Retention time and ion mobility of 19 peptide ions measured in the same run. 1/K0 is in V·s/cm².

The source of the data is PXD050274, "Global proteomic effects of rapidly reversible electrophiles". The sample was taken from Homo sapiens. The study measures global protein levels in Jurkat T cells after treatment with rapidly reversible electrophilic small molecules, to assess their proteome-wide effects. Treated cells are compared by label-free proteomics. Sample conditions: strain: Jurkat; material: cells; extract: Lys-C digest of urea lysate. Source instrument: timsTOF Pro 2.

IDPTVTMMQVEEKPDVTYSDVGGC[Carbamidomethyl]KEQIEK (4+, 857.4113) RT 33.0 min; 1/K0 = 1.023
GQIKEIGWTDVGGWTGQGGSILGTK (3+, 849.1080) RT 39.4 min; 1/K0 = 0.950
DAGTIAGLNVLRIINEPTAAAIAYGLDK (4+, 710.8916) RT 52.4 min; 1/K0 = 0.931
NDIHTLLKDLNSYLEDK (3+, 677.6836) RT 44.5 min; 1/K0 = 0.836
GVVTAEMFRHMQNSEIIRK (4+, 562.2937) RT 29.8 min; 1/K0 = 0.807
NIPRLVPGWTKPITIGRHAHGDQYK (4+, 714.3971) RT 28.1 min; 1/K0 = 0.977
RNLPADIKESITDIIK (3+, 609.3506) RT 37.0 min; 1/K0 = 0.880
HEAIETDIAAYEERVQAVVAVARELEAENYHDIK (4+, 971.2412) RT 48.4 min; 1/K0 = 1.129
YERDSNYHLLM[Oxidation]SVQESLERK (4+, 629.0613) RT 31.9 min; 1/K0 = 0.864
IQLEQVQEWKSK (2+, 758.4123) RT 28.0 min; 1/K0 = 1.045
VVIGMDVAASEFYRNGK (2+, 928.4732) RT 44.0 min; 1/K0 = 1.201
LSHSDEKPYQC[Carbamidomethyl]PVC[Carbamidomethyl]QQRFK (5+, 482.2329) RT 19.8 min; 1/K0 = 0.782
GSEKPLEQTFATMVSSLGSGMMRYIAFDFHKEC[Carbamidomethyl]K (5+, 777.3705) RT 53.9 min; 1/K0 = 0.958
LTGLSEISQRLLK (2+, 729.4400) RT 36.2 min; 1/K0 = 1.042
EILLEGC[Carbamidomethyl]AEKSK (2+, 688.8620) RT 23.5 min; 1/K0 = 0.996
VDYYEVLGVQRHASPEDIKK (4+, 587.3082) RT 28.7 min; 1/K0 = 0.823
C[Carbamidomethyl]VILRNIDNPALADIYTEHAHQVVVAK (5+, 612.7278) RT 34.9 min; 1/K0 = 0.907
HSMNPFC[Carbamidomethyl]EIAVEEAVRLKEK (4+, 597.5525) RT 35.8 min; 1/K0 = 0.850
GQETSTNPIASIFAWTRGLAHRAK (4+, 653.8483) RT 44.3 min; 1/K0 = 0.892